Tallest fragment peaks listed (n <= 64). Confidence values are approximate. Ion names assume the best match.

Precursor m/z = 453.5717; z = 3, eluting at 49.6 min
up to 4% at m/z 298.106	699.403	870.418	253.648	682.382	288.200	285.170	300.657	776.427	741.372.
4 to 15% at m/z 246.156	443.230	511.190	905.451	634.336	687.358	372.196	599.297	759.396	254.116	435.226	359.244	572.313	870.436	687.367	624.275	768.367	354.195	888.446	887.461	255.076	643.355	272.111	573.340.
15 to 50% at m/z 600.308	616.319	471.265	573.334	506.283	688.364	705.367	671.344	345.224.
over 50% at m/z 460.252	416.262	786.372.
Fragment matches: 288.200 (y2), 359.244 (y3), 759.396 (y6), 888.446 (y7), 471.265 (b4), 600.308 (b5), 300.657 (b5^2), 443.230 (b7^2), 870.436 (y7-H2O), 572.313 (a5)
Possible peptides:
* DNIKEERDALR (fairly high, 85%)
Modifications: none
Calculated mass: 1357.6950 Da
Explained intensity: 17%
Order not shown by the fragments: D1-K4, E6-R7, L10-R11

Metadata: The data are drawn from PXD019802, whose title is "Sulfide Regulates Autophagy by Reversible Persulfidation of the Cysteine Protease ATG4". Sample origin: Arabidopsis thaliana. Conditions of this sample: genotype: wild type; material: leaf; treatment: abscisic acid; time: 3 h; medium: soil; extract: persulfidated proteins (tag-switch, streptavidin enrichment). Proteins were cut into peptides with trypsin. Which instrument? TripleTOF 5600.